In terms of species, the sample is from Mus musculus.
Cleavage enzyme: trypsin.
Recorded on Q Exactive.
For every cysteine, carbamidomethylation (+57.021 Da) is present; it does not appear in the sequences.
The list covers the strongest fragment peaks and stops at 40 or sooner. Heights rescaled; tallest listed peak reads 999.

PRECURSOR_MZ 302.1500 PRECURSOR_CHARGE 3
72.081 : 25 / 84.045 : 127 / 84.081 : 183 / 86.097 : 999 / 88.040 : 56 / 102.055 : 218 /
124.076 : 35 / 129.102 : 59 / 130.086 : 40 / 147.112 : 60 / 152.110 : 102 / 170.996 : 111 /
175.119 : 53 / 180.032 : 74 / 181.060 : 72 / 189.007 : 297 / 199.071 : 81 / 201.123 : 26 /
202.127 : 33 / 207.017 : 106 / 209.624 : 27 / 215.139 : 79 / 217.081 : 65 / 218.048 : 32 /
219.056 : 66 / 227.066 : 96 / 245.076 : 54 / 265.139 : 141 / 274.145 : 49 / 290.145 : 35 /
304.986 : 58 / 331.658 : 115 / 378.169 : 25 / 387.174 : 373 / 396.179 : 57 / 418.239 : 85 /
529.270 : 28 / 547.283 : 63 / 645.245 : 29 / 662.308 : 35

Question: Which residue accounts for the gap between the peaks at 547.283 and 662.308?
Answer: A gap of 115.025 fits aspartate (D), residue mass 115.027.

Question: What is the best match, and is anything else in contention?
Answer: LEDEDRK, 99%

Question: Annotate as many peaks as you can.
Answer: immonium E-H2O 84.045, immonium K-NH3 84.081, immonium L/I 86.097, immonium D 88.040, immonium E 102.055, y1-H2O 129.102, y1-NH3 130.086, y1 147.112, y2^2+ 152.110, y3^2+ 209.624, a2 215.139, int(ED-CO) 217.081, int(ED-H2O) 227.066, int(ED) 245.076, y4-H2O^2+ 265.139, y4^2+ 274.145, y5^2+ 331.658, y6-H2O^2+ 387.174, y6^2+ 396.179, y3 418.239, y4-H2O 529.270, y4 547.283, y5 662.308

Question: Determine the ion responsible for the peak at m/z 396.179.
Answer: The peak at m/z 396.179 is the ion y6^2+, which here means the last 6 residues (EDEDRK), charge 2+.

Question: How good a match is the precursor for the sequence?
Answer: By calculation the m/z is 302.1505, which means an error of -1.8 ppm.

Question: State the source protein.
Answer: Angiotensinogen (Agt, P11859), residues 86 to 92.

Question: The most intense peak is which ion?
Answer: m/z 86.097 is labelled immonium L/I, which refers to the immonium ion of leucine or isoleucine.